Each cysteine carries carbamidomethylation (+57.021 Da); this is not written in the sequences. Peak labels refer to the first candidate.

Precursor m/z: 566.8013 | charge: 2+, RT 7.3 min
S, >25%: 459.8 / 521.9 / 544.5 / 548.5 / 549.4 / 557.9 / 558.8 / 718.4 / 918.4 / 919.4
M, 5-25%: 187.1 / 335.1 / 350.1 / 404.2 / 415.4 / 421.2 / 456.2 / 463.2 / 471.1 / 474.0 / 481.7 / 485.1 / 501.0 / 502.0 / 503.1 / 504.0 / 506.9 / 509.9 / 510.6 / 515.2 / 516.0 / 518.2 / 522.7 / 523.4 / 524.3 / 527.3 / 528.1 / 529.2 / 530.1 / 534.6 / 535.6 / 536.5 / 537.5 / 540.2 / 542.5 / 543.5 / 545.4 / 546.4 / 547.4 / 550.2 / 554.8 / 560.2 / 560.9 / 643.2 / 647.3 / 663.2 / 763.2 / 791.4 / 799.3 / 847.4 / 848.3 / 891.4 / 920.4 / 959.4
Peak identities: 404.2 y3 +KTR; 647.3 y5 +NE; 718.4 y6 +A; 847.4 y7 +E; 918.4 y8 +A; 459.8 y8^2; 515.2 y4-H2O; 187.1 a2; 557.9 prec-H2O^2; 848.3 y7 13C; 919.4 y8 13C
Peptide: TIAEANEKTR
Chance of being right: 99%
Formula: C46H81N15O18
Monoisotopic mass: 1131.5884 Da
Precursor error: -0.3 ppm
Explained intensity: 33%
Species: Mus musculus
Order not fixed by the main ion series: T1-I2, N6-E7, K8-R10

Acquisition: Organism of origin: Mus musculus. Recorded for this sample: material: pulmonary artery smooth muscle cells; treatment: hypoxia. The protease here was trypsin. MS used: Orbitrap Fusion ETD. Fragments were measured at unit resolution, so match them within 0.5 m/z.